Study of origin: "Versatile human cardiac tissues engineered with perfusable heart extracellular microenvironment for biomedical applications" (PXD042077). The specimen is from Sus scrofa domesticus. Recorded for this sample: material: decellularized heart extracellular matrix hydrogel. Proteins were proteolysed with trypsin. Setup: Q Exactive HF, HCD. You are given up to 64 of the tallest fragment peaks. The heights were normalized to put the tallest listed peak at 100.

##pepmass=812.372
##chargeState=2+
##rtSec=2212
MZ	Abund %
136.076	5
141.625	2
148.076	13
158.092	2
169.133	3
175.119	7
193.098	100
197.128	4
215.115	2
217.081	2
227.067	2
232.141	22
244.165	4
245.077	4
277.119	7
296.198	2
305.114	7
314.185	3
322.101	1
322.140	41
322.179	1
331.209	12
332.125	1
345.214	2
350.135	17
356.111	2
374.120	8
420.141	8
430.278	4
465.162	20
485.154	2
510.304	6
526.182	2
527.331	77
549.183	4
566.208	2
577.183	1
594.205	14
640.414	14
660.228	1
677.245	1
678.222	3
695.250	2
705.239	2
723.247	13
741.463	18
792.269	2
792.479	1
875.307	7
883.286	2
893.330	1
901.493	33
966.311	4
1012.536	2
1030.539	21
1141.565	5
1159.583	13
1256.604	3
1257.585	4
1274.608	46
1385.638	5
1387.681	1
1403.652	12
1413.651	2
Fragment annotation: 175.119 y1 +R; 232.141 y2 +G; 331.209 y3 +V; 430.278 y4 +V; 527.331 y5 +P; 640.414 y6 +L; 741.463 y7 +T; 901.493 y8 +C[Carbamidomethyl]; 1030.539 y9 +E; 1159.583 y10 +E; 1274.608 y11 +D; 1403.652 y12 +E; 350.135 b2 +[Carbamidomethyl]-YE; 465.162 b3 +D; 594.205 b4 +E; 723.247 b5 +E; 883.286 b6 +C[Carbamidomethyl]; 158.092 y1-NH3; 215.115 y2-NH3; 314.185 y3-NH3; 510.304 y5-NH3; 1141.565 y10-H2O; 1256.604 y11-H2O; 1257.585 y11-NH3; 1385.638 y12-H2O; 332.125 b2-H2O; 705.239 b5-H2O; 966.311 b7-H2O; 193.098 a1; 322.140 a2; 566.208 a4; 695.250 a5; 169.133 PV-CO internal; 197.128 PV internal; 217.081 ED-CO internal; 227.067 ED-H2O internal; 245.077 ED internal; 296.198 PVV internal; 356.111 EDE-H2O internal; 374.120 EDE internal; 136.076 imm(Y)
Candidates, best first: {"[Carbamidomethyl]-YEDEEC[Carbamidomethyl]TLPVVGR": "moderate, 75%"}
Measured neutral mass: 1622.729 Da